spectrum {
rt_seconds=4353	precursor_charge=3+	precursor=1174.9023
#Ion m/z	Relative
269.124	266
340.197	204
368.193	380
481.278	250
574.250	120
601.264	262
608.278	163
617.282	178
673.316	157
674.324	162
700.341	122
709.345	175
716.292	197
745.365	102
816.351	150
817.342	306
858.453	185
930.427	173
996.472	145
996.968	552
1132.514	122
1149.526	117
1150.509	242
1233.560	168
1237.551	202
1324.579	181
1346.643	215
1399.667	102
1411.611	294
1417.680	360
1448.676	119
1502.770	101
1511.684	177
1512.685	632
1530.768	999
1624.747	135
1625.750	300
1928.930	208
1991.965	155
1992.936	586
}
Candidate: SGETQAVDKTDTIAIPNGVITSSSGYITN(deam)GYM(ox)SK - good, 90%
Mods: deamidation on N29 and oxidation on M32 | Molecular formula: C149H240N38O58S | Monoisotopic mass: 3521.6719 Da | Mass error: +3.7 ppm | Matched intensity: 76% | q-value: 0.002 | Neutral mass: 3521.685 Da
Annotated peaks: 601.26 is y5 | 716.29 is y6 | 817.34 is y7 | 930.43 is y8 | 1150.51 is y10 | 1237.55 is y11 | 1324.58 is y12 | 1411.61 is y13 | 1625.75 is y15 | 1992.94 is y19 | 996.97 is y19++ | 574.25 is b6 | 673.32 is b7 | 1132.51 is b11 | 1233.56 is b12 | 617.28 is b12++ | 1346.64 is b13 | 1417.68 is b14 | 709.35 is b14++ | 1530.77 is b15 | 1928.93 is y19-CH4SO | 608.28 is b12-H2O++ | 1399.67 is b14-H2O | 700.34 is b14-H2O++ | 1502.77 is a15 | 269.12 is int PNG | 368.19 is int PNGV | 481.28 is int PNGVI

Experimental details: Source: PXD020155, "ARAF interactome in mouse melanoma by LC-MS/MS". Derived from Mus musculus. Sample conditions: strain: NRAS-mutated mouse melanoma cells; material: cultured melanoma cells; medium: HAM F-12 with 10% fetal bovine serum; extract: anti-ARAF immunoprecipitation, on-bead tryptic digest. Protein digestion was performed with trypsin. Fragment spectra were generated by HCD and measured on Q Exactive HF-X.